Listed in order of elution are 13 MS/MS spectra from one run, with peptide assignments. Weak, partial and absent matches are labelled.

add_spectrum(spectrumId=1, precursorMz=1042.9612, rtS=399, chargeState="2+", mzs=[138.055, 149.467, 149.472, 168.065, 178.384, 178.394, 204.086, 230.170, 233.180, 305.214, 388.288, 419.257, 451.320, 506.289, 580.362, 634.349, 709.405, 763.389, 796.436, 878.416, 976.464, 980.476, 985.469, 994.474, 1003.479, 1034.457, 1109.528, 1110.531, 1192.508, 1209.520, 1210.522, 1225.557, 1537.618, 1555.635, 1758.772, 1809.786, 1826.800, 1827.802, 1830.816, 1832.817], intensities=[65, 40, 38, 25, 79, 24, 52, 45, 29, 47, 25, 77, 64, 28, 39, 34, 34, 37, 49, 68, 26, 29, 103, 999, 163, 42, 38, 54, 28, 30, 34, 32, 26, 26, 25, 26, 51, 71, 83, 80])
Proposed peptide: [TMTpro]-NSQEDS[Phospho]EDSEEK[TMTpro]
Reliability: 0.75
Close rivals: [TMTpro]-NSQEDSEDS[Phospho]EEK[TMTpro] (prob. 0.25)
Neutral mass: 2083.908 Da
Ions assigned, taking the likeliest candidate: tag ion at 305.214 | b1 at 419.257 | y1 at 451.320 | b2 at 506.289 | y2 at 580.362 | b3 at 634.349 | y3 at 709.405 | b4 at 763.389 | y4 at 796.436 | b5 at 878.416 | y7-H3PO4 at 1109.528

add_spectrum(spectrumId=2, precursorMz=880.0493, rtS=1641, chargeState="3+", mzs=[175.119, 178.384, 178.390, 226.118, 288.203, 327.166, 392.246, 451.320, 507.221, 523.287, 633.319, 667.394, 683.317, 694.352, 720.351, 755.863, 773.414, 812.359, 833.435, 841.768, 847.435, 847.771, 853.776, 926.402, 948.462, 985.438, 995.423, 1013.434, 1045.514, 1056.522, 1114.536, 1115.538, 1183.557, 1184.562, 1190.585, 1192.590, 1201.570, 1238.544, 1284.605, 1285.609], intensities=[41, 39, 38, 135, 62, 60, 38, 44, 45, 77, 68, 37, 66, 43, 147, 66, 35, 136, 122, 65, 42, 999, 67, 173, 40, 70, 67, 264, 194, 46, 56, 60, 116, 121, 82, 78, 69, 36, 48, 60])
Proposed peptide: [TMTpro]-SMC[Carbamidomethyl]ENSPQTSS[Phospho]PDLSSEELR
Reliability: 0.95
Close rivals: [TMTpro]-SMC[Carbamidomethyl]ENSPQTS[Phospho]SPDLSSEELR (prob. 0.05)
Mods: a TMTpro tag on the N-terminus, carbamidomethylation on C3 and phosphorylation on S11
Mass error: +0.0 ppm
Neutral mass: 2637.126 Da
Ions assigned, taking the likeliest candidate: y1 at 175.119 | int. PQ at 226.118 | y2 at 288.203 | int. PQT at 327.166 | b1 at 392.246 | b2 at 523.287 | y5 at 633.319 | b3 at 683.317 | y6 at 720.351 | b4 at 812.359 | y7 at 833.435 | b5 at 926.402 | y8 at 948.462 | a6 at 985.438 | b6-H2O at 995.423 | b6 at 1013.434 | y9 at 1045.514 | y10-H3PO4 at 1114.536 | y10-H3PO4 iso1 at 1115.538 | y11-H3PO4 at 1201.570 | b8 at 1238.544

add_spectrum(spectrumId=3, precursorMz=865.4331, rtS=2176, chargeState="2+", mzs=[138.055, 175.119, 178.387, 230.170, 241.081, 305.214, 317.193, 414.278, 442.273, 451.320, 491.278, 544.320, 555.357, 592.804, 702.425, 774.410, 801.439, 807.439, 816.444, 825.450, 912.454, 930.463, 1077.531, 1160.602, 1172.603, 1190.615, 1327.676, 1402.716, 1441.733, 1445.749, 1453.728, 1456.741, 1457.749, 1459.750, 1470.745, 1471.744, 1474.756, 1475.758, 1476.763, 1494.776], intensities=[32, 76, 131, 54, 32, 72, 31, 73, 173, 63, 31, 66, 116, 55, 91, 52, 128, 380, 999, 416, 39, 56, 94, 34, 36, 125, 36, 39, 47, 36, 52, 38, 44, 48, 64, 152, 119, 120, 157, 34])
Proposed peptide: [TMTpro]-HLFSS[Phospho]TENLAAR
Reliability: 0.55
Close rivals: [TMTpro]-HLFS[Phospho]STENLAAR (prob. 0.40)
Neutral mass: 1728.852 Da
Ions assigned, taking the likeliest candidate: y1 at 175.119 | tag ion at 305.214 | y3 at 317.193 | a1 at 414.278 | b1 at 442.273 | y5 at 544.320 | b2 at 555.357 | b3 at 702.425 | y7 at 774.410 | precursor-H3PO4^2+ at 816.444 | y9-H3PO4 at 930.463 | y10-H3PO4 at 1077.531 | y11-H3PO4 at 1190.615

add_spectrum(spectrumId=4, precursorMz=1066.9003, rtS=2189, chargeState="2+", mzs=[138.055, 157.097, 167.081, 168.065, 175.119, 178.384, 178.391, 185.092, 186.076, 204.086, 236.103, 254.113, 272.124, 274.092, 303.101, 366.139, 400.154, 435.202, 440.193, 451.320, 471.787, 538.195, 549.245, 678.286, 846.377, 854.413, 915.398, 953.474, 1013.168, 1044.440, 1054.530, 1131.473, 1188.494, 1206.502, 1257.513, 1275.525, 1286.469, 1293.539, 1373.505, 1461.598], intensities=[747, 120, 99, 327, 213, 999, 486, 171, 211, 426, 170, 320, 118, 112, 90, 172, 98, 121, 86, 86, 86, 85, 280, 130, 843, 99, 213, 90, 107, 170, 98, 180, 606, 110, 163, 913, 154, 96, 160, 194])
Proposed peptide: [Acetyl]-MEPSSWSGSES[Phospho]PAENMER
Reliability: 0.98
Mods: acetylation on the N-terminus and phosphorylation on S11
Mass error: -0.2 ppm
Neutral mass: 2131.786 Da
Ions assigned: int. PS-CO at 157.097 | int. PS-H2O at 167.081 | y1 at 175.119 | int. PS at 185.092 | int. PSS-H2O at 254.113 | int. PSS at 272.124 | b2 at 303.101 | b3 at 400.154 | y3 at 435.202 | y4 at 549.245 | y5 at 678.286 | y7 at 846.377 | y8-H3PO4 at 915.398 | y9-H3PO4 at 1044.440 | y10-H3PO4 at 1131.473 | y11-H3PO4 at 1188.494 | y12-H3PO4 at 1275.525 | y11 at 1286.469 | y12 at 1373.505 | y13-H3PO4 at 1461.598

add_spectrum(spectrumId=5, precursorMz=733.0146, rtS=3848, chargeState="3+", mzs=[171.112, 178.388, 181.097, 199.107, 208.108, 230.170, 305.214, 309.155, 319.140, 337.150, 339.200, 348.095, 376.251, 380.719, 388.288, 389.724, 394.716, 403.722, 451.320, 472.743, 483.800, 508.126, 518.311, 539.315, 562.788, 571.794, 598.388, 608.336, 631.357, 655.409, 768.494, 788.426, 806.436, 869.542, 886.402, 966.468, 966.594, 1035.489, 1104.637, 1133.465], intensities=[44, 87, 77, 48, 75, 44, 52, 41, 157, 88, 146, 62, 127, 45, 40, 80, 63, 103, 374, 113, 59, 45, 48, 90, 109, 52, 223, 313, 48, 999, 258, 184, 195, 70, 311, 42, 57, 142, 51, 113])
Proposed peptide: [TMTpro]-AYS[Phospho]PTC[Carbamidomethyl]S[Phospho]PTLGFK[TMTpro]
Reliability: 0.98
Mods: a TMTpro tag on the N-terminus, phosphorylation on S3, carbamidomethylation on C6, phosphorylation on S7 and a TMTpro tag on K13
Mass error: -0.2 ppm
Neutral mass: 2196.022 Da
Ions assigned: int. LG at 171.112 | int. PT-H2O at 181.097 | int. PT at 199.107 | tag ion at 305.214 | b1 at 376.251 | y1 at 451.320 | y6^2+ at 483.800 | y7-H3PO4^2+ at 518.311 | b2 at 539.315 | y2 at 598.388 | b3-H3PO4 at 608.336 | y3 at 655.409 | y4 at 768.494 | b5-H3PO4 at 806.436 | y5 at 869.542 | b5-H2O at 886.402 | b6-H3PO4 at 966.468 | y6 at 966.594 | b7-H3PO4 at 1133.465

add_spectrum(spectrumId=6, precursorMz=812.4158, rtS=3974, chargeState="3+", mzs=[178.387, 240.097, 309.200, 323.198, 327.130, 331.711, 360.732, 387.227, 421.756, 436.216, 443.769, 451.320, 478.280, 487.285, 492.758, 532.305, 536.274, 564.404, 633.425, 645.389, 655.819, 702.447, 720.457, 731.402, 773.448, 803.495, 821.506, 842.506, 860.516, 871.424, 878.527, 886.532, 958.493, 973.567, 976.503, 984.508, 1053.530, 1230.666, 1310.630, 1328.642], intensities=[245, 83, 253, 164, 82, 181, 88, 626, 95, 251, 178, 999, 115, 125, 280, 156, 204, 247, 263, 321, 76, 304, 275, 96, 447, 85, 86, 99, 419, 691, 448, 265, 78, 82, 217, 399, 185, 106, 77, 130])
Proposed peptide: [TMTpro]-TGS[Phospho]LQLSSTSIGTSS[Phospho]LK[TMTpro]
Reliability: 0.55
Close rivals: [TMTpro]-T[Phospho]GSLQLSSTSIGTSS[Phospho]LK[TMTpro] (prob. 0.40)
Neutral mass: 2434.226 Da
Ions assigned, taking the likeliest candidate: y4-H3PO4^2+ at 360.732 | y1 at 451.320 | b3-H3PO4 at 532.305 | y2 at 564.404 | y3-H3PO4 at 633.425 | b4-H3PO4 at 645.389 | y4-H3PO4 at 720.457 | y3 at 731.402 | b5-H3PO4 at 773.448 | y5-H3PO4 at 821.506 | b5 at 871.424 | y6-H3PO4 at 878.527 | b6-H3PO4 at 886.532 | y6-H2O at 958.493 | b7-H3PO4 at 973.567 | y6 at 976.503 | b6 at 984.508 | b7-H2O at 1053.530 | b10-H2O at 1328.642

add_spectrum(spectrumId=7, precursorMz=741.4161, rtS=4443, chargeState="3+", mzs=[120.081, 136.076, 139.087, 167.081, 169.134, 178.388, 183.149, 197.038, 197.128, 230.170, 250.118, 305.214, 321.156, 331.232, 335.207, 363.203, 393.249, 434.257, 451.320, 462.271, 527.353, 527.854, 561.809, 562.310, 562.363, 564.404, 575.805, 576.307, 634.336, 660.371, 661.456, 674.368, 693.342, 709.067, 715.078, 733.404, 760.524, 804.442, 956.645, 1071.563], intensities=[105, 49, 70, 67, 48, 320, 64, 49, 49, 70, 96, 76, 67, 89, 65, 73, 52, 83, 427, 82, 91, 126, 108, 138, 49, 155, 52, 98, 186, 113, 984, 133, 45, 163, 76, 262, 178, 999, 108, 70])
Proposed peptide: [TMTpro]-EAEVAPTS[Phospho]PPVVPLK[TMTpro]
Reliability: 0.85
Close rivals: [TMTpro]-EAEVAPT[Phospho]SPPVVPLK[TMTpro] (prob. 0.15)
Mods: a TMTpro tag on the N-terminus, phosphorylation on S8 and a TMTpro tag on K15
Mass error: +0.4 ppm
Neutral mass: 2221.226 Da
Ions assigned, taking the likeliest candidate: int. PV-CO at 169.134 | int. PV at 197.128 | tag ion at 305.214 | y3^2+ at 331.232 | int. PPVV at 393.249 | b1 at 434.257 | y1 at 451.320 | y7^2+ at 527.353 | y2 at 564.404 | b3 at 634.336 | y3 at 661.456 | b4 at 733.404 | y4 at 760.524 | b5 at 804.442 | y6 at 956.645 | b8-H3PO4 at 1071.563

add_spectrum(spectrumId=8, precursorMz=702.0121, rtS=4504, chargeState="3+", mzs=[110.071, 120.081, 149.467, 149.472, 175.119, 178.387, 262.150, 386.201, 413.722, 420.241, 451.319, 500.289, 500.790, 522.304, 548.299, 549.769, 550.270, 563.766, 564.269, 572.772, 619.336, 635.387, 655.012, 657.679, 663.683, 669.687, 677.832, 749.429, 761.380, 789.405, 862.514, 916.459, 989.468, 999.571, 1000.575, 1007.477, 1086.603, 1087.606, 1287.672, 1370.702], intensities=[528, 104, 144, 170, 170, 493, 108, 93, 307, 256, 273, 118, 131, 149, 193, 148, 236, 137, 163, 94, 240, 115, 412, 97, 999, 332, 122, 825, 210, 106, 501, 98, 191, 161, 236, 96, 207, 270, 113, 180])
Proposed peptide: [TMTpro]-DQATS[Phospho]MSHINLLFSR
Reliability: 0.55
Close rivals: [TMTpro]-DQAT[Phospho]SMSHINLLFSR (prob. 0.40)
Neutral mass: 2103.014 Da
Ions assigned, taking the likeliest candidate: Imm-H at 110.071 | Imm-F at 120.081 | y1 at 175.119 | y2 at 262.150 | b1 at 420.241 | y8^2+ at 500.289 | y8^2+ iso1 at 500.790 | y4 at 522.304 | b2 at 548.299 | b8-H3PO4^2+ at 572.772 | b3 at 619.336 | y5 at 635.387 | y6 at 749.429 | b5-H3PO4 at 789.405 | y7 at 862.514 | y8 at 999.571 | b7-H3PO4 at 1007.477 | y9 at 1086.603 | y9 iso1 at 1087.606

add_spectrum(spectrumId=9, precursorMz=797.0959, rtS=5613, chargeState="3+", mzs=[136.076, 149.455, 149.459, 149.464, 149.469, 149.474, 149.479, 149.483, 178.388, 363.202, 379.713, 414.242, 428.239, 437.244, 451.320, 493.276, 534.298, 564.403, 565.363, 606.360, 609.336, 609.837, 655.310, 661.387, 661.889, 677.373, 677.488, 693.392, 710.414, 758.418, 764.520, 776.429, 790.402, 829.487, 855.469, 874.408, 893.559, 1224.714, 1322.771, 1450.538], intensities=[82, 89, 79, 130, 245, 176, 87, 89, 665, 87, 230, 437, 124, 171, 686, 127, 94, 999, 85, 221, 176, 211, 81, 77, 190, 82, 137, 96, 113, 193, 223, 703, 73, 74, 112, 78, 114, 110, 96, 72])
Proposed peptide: [TMTpro]-MGLST[Phospho]PPPPAYESIIK[TMTpro]
Reliability: 0.95
Mods: a TMTpro tag on the N-terminus, phosphorylation on T5 and a TMTpro tag on K16
Mass error: -0.1 ppm
Neutral mass: 2388.266 Da
Ions assigned: Imm-Y at 136.076 | int. PPPA at 363.202 | y1 at 451.320 | b2 at 493.276 | y2 at 564.403 | b3 at 606.360 | int. PPPAYE at 655.310 | y9^2+ at 661.387 | y3 at 677.488 | b4 at 693.392 | y4 at 764.520 | b5-H3PO4 at 776.429 | b5 at 874.408 | y5 at 893.559 | y8 at 1224.714

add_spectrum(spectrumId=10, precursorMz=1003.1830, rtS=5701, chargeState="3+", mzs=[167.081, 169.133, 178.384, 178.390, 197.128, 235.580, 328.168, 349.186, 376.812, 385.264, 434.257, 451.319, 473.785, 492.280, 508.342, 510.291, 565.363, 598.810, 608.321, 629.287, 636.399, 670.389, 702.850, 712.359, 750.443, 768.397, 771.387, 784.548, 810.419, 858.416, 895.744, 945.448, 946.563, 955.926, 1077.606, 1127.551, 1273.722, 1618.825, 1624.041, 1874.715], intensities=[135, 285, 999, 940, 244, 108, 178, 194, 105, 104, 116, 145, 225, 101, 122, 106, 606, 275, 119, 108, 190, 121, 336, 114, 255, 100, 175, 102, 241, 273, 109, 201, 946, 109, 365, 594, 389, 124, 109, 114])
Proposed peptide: [TMTpro]-ESSYSSLS[Phospho]PPTLTPVMPVNAGGK[TMTpro]
Reliability: 0.95
Mods: a TMTpro tag on the N-terminus, phosphorylation on S8 and a TMTpro tag on K23
Mass error: +0.0 ppm
Neutral mass: 3006.527 Da
Ions assigned: int. PV-CO at 169.133 | int. PV at 197.128 | int. PVM at 328.168 | b1 at 434.257 | y1 at 451.319 | y7^2+ at 473.785 | y2 at 508.342 | int. PPTLT at 510.291 | y3 at 565.363 | b3 at 608.321 | y4 at 636.399 | y5 at 750.443 | b4 at 771.387 | b5 at 858.416 | b6 at 945.448 | y7 at 946.563 | y8 at 1077.606 | b8-H3PO4 at 1127.551 | y10 at 1273.722

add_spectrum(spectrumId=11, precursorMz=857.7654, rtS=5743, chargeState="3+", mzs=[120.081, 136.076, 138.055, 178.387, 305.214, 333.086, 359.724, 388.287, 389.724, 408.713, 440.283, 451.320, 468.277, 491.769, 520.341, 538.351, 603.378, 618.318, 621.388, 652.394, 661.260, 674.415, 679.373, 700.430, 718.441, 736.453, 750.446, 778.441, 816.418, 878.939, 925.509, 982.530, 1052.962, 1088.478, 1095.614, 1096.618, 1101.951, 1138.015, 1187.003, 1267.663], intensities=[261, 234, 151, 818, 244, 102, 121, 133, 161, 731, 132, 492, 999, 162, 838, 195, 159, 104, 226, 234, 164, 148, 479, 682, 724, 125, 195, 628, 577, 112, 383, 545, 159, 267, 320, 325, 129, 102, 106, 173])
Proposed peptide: [TMTpro]-YPNVFGIGDC[Carbamidomethyl]TNLPTS[Phospho]K[TMTpro]
Reliability: 0.90
Close rivals: [TMTpro]-YPNVFGIGDC[Carbamidomethyl]TNLPT[Phospho]SK[TMTpro] (prob. 0.10)
Mods: a TMTpro tag on the N-terminus, carbamidomethylation on C10, phosphorylation on S16 and a TMTpro tag on K17
Mass error: +0.3 ppm
Neutral mass: 2570.274 Da
Ions assigned, taking the likeliest candidate: Imm-F at 120.081 | Imm-Y at 136.076 | tag ion at 305.214 | int. GDC[Carbamidomethyl] at 333.086 | y4-H3PO4^2+ at 359.724 | y4^2+ at 408.713 | a1 at 440.283 | y1 at 451.320 | b1 at 468.277 | y2-H3PO4 at 520.341 | y2 at 618.318 | y3-H3PO4 at 621.388 | b3 at 679.373 | y4-H3PO4 at 718.441 | a4 at 750.446 | b4 at 778.441 | y4 at 816.418 | b5 at 925.509 | b6 at 982.530 | b7 at 1095.614 | b7 iso1 at 1096.618 | b9 at 1267.663

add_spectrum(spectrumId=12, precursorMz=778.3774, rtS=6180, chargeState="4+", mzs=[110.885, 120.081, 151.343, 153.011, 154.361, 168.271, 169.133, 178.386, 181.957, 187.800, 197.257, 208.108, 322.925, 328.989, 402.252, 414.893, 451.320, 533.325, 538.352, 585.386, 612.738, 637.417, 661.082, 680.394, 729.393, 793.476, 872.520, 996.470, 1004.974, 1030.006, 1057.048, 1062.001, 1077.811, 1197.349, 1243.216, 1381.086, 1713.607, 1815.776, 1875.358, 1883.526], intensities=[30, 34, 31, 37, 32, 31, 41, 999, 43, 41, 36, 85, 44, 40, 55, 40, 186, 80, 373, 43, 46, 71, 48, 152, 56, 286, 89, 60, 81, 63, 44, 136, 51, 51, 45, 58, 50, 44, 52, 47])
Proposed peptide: [TMTpro]-LDFLPEM[Oxidation]MVDHC[Carbamidomethyl]SLNSS[Phospho]PVSK[TMTpro]
Reliability: 0.45
Close rivals: [TMTpro]-LDFLPEMM[Oxidation]VDHC[Carbamidomethyl]SLNSS[Phospho]PVSK[TMTpro] (prob. 0.40)
Neutral mass: 3109.480 Da
Ions assigned, taking the likeliest candidate: Imm-F at 120.081 | y5-H3PO4^2+ at 402.252 | y1 at 451.320 | b2 at 533.325 | y2 at 538.352 | y3 at 637.417 | b3 at 680.394 | b4 at 793.476 | b5-H2O at 872.520 | b14^2+ at 1004.974 | b15^2+ at 1062.001

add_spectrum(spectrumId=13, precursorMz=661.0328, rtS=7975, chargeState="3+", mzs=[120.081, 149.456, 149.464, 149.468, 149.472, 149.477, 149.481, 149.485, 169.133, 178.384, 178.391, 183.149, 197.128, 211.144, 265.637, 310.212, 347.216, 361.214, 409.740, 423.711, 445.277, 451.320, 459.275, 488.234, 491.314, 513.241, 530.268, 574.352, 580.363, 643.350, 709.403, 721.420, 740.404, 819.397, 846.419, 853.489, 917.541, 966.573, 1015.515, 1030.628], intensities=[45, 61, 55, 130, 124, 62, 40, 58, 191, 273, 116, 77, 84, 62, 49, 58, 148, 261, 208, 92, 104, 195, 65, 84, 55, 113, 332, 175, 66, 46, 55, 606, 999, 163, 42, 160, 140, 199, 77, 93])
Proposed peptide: [TMTpro]-SVT[Phospho]FPVLLPIPGSNR
Reliability: 0.90
Close rivals: [TMTpro]-S[Phospho]VTFPVLLPIPGSNR (prob. 0.05)
Mods: a TMTpro tag on the N-terminus and phosphorylation on T3
Mass error: -0.2 ppm
Neutral mass: 1980.077 Da
Ions assigned, taking the likeliest candidate: Imm-F at 120.081 | int. PV-CO at 169.133 | int. LP-CO at 183.149 | int. PV at 197.128 | int. LP at 211.144 | y5^2+ at 265.637 | int. PVL at 310.212 | b2 at 491.314 | y5-NH3 at 513.241 | y5 at 530.268 | b3-H3PO4 at 574.352 | y6 at 643.350 | b4-H3PO4 at 721.420 | y7 at 740.404 | b4 at 819.397 | y8 at 853.489 | b6-H3PO4 at 917.541 | y9 at 966.573 | b6 at 1015.515 | b7-H3PO4 at 1030.628

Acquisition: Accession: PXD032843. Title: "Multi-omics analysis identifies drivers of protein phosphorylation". Species of origin: Mus musculus. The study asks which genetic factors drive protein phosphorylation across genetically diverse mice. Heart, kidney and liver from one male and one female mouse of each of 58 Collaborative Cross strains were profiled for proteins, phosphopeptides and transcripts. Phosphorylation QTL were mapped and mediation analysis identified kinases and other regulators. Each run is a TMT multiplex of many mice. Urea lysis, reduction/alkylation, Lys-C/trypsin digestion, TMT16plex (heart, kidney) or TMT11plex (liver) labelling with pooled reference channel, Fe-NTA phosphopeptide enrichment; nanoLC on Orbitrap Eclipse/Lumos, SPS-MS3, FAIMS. Sample details: strain: Collaborative Cross strains (mixed in multiplex); material: kidney; treatment: fasted 6 hours; extract: Fe-NTA phosphopeptide enrichment; multiplexed samples: male and female mice of 58 Collaborative Cross strains plus pooled reference. The protein sample was treated with trypsin for digestion. Tandem mass spectra were obtained by HCD.